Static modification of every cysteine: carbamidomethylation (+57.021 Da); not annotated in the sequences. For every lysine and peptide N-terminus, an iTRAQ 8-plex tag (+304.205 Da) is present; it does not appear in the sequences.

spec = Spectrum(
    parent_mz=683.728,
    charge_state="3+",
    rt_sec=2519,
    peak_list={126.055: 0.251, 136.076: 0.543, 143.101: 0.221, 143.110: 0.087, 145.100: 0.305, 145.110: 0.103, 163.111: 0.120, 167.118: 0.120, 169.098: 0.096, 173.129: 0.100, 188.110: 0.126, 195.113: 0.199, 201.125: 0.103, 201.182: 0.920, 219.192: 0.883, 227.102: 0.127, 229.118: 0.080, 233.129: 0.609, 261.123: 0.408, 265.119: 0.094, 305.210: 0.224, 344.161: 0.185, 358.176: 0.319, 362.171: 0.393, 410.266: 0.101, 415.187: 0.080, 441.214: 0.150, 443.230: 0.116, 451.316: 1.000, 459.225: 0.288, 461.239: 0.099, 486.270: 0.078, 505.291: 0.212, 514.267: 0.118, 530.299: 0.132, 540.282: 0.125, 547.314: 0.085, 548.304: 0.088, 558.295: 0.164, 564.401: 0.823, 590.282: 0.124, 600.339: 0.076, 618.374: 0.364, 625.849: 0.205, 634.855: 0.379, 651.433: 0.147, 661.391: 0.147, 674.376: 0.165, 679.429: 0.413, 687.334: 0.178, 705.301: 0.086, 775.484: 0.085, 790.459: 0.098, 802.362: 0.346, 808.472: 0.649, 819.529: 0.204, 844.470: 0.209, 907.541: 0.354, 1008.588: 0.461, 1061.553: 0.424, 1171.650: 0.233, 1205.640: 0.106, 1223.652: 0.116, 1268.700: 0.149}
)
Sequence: AELPELGTDPASIK
How sure: 0.99
PTMs: only the fixed ones
Elemental formula: C77[13C]14H153N21[15N]2O29
From protein: Talin-1 (C7M84_017128, A0A423SL60)
Position in protein: 237-250
Peak assignments: 451.316 [y1+], 564.401 [y2+], 651.433 [y3+], 819.529 [y5+], 410.266 [y5++], 505.291 [b2+], 618.374 [b3+], 844.470 [b5+], 305.210 [intact tag]

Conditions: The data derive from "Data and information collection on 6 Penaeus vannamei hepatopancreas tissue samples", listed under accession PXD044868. Biological source: Penaeus vannamei. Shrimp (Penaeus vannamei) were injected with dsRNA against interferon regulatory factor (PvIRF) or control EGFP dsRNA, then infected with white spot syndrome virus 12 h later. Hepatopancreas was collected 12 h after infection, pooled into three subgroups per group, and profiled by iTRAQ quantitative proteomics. Digestion enzyme: trypsin. The spectra were recorded on Q Exactive HF.